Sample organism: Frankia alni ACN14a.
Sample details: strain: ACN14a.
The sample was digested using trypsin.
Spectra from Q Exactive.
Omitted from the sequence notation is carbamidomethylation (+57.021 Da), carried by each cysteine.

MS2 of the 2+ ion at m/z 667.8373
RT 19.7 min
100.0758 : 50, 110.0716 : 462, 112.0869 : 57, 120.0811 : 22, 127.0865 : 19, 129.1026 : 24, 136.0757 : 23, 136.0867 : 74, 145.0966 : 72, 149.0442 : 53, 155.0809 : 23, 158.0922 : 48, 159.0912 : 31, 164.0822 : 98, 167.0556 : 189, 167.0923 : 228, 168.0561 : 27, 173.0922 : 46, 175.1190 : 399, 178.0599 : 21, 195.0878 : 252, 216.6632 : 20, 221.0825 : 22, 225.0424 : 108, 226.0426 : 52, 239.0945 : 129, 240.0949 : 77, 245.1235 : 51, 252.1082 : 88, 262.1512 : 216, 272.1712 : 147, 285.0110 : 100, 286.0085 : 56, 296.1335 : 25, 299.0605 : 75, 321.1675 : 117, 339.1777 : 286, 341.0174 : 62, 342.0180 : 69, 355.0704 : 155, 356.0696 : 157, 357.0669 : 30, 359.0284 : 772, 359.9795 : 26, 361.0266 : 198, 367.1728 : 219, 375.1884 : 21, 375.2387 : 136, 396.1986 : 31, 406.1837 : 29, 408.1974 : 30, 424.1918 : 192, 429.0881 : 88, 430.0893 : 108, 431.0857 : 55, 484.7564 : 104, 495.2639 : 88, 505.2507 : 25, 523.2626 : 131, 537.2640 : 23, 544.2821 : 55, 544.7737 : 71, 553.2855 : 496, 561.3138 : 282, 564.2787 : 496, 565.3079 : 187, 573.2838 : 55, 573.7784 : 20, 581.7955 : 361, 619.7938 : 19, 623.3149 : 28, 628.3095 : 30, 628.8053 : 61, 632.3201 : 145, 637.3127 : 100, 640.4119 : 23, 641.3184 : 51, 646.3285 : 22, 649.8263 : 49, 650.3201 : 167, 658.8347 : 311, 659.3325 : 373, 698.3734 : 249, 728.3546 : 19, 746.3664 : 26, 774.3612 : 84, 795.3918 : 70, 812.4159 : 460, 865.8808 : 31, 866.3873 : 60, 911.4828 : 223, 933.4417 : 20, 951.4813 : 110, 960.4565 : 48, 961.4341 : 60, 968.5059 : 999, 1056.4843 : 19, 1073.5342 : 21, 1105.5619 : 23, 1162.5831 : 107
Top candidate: ATGHGVNHWLSR
Estimated probability: 0.99
Alternatives: none
Mods: none
Molecular formula: C58H87N21O16
Precursor error: -2.9 ppm
Bonds covered: 11 of 11
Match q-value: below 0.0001
Taxon: Frankia alni
Order not fixed by the main ion series: none
Explained peaks: imm. H = 110.0716, imm. R-NH3 = 112.0869, a2 = 145.0966, b2-H2O = 155.0809, y1-NH3 = 158.0922, imm. W = 159.0912, int. GH-CO = 167.0923, b2 = 173.0922, y1 = 175.1190, int. GH = 195.0878, y2-NH3 = 245.1235, int. NH = 252.1082, y2 = 262.1512, int. TGH = 296.1335, a4 = 339.1777, b4 = 367.1728, y3 = 375.2387, a5 = 396.1986, b5-H2O = 406.1837, int. HGVN = 408.1974, b5 = 424.1918, y8++ = 484.7564, a6 = 495.2639, b6-H2O = 505.2507, b6 = 523.2626, b10++ = 537.2640, y4-NH3 = 544.2821, y9-NH3++ = 544.7737, y9++ = 553.2855, y4 = 561.3138, y10-NH3++ = 573.2838, y10++ = 581.7955, y11-H2O++ = 623.3149, y11++ = 632.3201, precursor-H2O++ = 658.8347, precursor-NH3++ = 659.3325, y5 = 698.3734, a8 = 746.3664, b8 = 774.3612, y6-NH3 = 795.3918, y6 = 812.4159, y7 = 911.4828, y8-NH3 = 951.4813, y8 = 968.5059, b10 = 1073.5342, y9 = 1105.5619, y10 = 1162.5831